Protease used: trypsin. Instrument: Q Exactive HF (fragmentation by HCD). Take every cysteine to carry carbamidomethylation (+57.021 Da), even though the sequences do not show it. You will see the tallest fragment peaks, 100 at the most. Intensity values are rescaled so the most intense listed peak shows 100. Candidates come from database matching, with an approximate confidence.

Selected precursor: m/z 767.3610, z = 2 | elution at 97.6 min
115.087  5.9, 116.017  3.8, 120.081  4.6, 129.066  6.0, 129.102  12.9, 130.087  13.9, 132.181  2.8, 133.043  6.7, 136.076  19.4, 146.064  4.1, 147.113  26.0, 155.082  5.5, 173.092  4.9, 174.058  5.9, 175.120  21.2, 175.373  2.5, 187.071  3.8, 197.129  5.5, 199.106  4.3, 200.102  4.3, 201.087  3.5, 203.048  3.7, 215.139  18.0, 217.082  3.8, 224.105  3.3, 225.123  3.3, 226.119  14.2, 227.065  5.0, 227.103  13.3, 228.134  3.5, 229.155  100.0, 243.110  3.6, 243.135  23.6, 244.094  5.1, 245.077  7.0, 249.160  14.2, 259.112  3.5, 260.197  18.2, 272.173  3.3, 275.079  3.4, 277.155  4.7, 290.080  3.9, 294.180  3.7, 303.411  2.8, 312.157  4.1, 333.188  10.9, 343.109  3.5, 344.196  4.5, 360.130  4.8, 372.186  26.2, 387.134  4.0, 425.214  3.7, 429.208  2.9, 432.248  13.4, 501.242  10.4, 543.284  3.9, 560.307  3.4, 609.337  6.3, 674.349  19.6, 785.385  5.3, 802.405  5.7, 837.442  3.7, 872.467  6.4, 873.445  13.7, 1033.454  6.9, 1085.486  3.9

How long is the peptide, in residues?
Number of residues: 13.

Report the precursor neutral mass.
The m/z less the proton mass (1.00728), all multiplied by 2, is 1532.707 Da.

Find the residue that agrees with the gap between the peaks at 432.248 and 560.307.
The gap equals 128.059 and corresponds to glutamine (Q), which has a residue mass of 128.059.

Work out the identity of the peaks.
120.08: immonium F, 129.10: y1-H2O, 130.09: y1-NH3, 133.04: immonium C(cam), 147.11: y1, 259.11: b2, 260.20: y2, 344.20: a3, 372.19: b3, 432.25: y4, 501.24: b4, 543.28: y5-NH3, 560.31: y5, 674.35: y6, 785.39: y7-NH3, 802.41: y7, 873.45: y8

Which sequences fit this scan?
  [Gln->pyro-Glu]-QFLECAQNQGDLK (near certain, 99%)

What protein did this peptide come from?
CHCH domain-containing protein (CHCHD2, A0ABI7XXQ6), residues 122 to 134.

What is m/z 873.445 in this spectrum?
The signal at m/z 873.445 corresponds to y8, namely the last 8 residues (AQNQGDLK), charge 1+.

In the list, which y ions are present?
y1, y2, y4, y5, y6, y7 and y8.